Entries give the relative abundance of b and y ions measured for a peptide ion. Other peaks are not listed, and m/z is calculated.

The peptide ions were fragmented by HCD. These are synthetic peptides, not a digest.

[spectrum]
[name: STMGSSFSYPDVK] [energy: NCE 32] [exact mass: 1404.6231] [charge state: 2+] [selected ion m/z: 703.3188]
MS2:
147.113   10% [y1]
189.087   24% [b2]
246.181   38% [y2]
361.208   5% [y3]
377.149   5% [b4]
458.261   100% [y4]
464.181   2% [b5]
621.324   18% [y5]
708.356   29% [y6]
855.425   22% [y7]
942.457   26% [y8]
1029.489   17% [y9]
1086.510   54% [y10]
1217.551   17% [y11]

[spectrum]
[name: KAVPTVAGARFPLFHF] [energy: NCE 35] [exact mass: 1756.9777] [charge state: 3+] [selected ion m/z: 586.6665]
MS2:
166.086   10% [y1]
200.139   23% [b2]
299.208   55% [b3]
303.145   100% [y2]
450.214   10% [y3]
476.290   1% [b10²⁺]
497.308   1% [b5]
546.293   1% [y9²⁺]
549.825   3% [b11²⁺]
581.811   3% [y10²⁺]
596.377   2% [b6]
631.346   5% [y11²⁺]
654.893   10% [b13²⁺]
660.350   4% [y5]
681.870   8% [y12²⁺]
728.427   13% [b14²⁺]
730.396   65% [y13²⁺]
779.930   8% [y14²⁺]
807.419   2% [y6]
815.449   4% [y15²⁺]
963.520   1% [y7]
1091.578   7% [y9]
1162.616   8% [y10]
1261.684   1% [y11]

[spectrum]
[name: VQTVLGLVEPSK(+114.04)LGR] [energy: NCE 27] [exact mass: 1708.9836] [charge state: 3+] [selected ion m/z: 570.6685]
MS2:
175.119   2% [y1]
228.134   33% [b2]
232.140   5% [y2]
329.182   9% [b3]
345.224   5% [y3]
386.227   55% [y6²⁺]
428.250   2% [b4]
450.749   4% [y7²⁺]
500.283   4% [y8²⁺]
541.334   2% [b5]
585.336   13% [y10²⁺]
587.362   3% [y4]
598.356   6% [b6]
641.878   22% [y11²⁺]
674.394   7% [y5]
691.412   7% [y12²⁺]
711.440   13% [b7]
741.936   29% [y13²⁺]
771.447   100% [y6]
805.965   3% [y14²⁺]
810.508   4% [b8]
900.490   42% [y7]
939.551   2% [b9]
999.558   22% [y8]
1112.642   3% [y9]
1169.664   9% [y10]
1282.748   4% [y11]

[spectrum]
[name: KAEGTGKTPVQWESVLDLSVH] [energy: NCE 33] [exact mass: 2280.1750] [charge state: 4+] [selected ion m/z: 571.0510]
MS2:
156.077   100% [y1]
200.139   4% [b2]
228.134   3% [y4²⁺]
255.145   22% [y2]
285.648   1% [y5²⁺]
329.182   5% [b3]
342.177   31% [y3]
386.203   2% [b4]
387.211   3% [b8²⁺]
435.738   4% [b9²⁺]
455.261   31% [y4]
485.272   12% [b10²⁺]
487.251   4% [b5]
500.588   3% [b14³⁺]
544.273   3% [b6]
549.301   28% [b11²⁺]
570.288   62% [y5]
642.341   17% [b12²⁺]
672.367   4% [b7]
683.372   39% [y6]
706.862   12% [b13²⁺]
718.367   1% [y20³⁺]
750.378   30% [b14²⁺]
773.415   6% [b8]
799.912   9% [b15²⁺]
869.473   10% [y8]
870.468   5% [b9]
913.968   1% [b17²⁺]
969.536   4% [b10]
998.515   2% [y9]
1097.595   3% [b11]

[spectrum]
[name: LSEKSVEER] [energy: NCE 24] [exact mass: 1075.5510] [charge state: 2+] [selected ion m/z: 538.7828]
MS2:
175.119   14% [y1]
201.123   13% [b2]
304.162   65% [y2]
330.166   6% [b3]
374.203   15% [y6²⁺]
433.204   11% [y3]
438.725   46% [y7²⁺]
458.261   12% [b4]
482.241   100% [y8²⁺]
532.273   20% [y4]
545.293   7% [b5]
619.305   88% [y5]
644.361   4% [b6]
747.400   30% [y6]
773.404   38% [b7]
876.442   21% [y7]
902.447   8% [b8]
963.474   7% [y8]

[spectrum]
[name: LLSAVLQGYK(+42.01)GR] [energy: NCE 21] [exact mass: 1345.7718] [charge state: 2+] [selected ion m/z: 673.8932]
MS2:
175.119   6% [y1]
227.175   22% [b2]
232.140   23% [y2]
314.207   9% [b3]
385.245   11% [b4]
402.246   15% [y3]
432.240   2% [y7²⁺]
481.775   4% [y8²⁺]
484.313   48% [b5]
517.293   2% [y9²⁺]
560.809   38% [y10²⁺]
565.309   17% [y4]
597.397   30% [b6]
617.351   8% [y11²⁺]
622.331   90% [y5]
725.456   26% [b7]
750.389   71% [y6]
782.477   7% [b8]
863.473   100% [y7]
945.540   7% [b9]
962.542   30% [y8]
1033.579   12% [y9]
1115.646   12% [b10]
1120.611   45% [y10]

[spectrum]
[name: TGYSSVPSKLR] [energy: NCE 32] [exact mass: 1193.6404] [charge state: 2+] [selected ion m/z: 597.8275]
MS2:
159.076   7% [b2]
175.119   5% [y1]
288.203   2% [y2]
300.695   5% [y5²⁺]
322.140   10% [b3]
409.172   4% [b4]
437.261   6% [y8²⁺]
496.204   2% [b5]
503.330   3% [y4]
518.793   8% [y9²⁺]
547.304   5% [y10²⁺]
600.383   100% [y5]
699.451   15% [y6]
786.483   27% [y7]
873.515   45% [y8]
1036.579   6% [y9]
1093.600   2% [y10]